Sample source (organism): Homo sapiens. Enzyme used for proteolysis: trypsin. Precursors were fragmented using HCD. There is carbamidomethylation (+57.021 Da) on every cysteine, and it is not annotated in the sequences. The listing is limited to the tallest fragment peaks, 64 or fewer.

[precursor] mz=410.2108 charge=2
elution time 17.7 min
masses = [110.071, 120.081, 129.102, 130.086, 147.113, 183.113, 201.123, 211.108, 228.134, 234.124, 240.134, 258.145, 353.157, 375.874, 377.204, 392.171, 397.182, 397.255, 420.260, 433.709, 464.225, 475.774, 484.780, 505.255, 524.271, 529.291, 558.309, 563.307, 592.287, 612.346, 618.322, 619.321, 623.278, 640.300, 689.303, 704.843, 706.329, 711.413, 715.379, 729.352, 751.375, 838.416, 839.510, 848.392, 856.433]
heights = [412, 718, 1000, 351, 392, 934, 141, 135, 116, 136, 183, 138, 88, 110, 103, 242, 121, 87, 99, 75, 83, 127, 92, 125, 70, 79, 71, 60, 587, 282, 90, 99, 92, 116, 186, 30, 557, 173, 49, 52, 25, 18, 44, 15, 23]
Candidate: INSICGR
Est. probability: 0.95
Modified residues: only the fixed ones
Share of listed intensity explained: 22%
Backbone bonds with an ion: 4 of 6
Organism: Homo sapiens
Measured neutral mass: 818.407 Da
Residues whose order the peaks leave open: C5-R7
Peak labels: 392.171 [y(3)], 505.255 [y(4)], 592.287 [y(5)], 706.329 [y(6)], 228.134 [b(2)], 689.303 [y(6)-NH3], 211.108 [b(2)-NH3]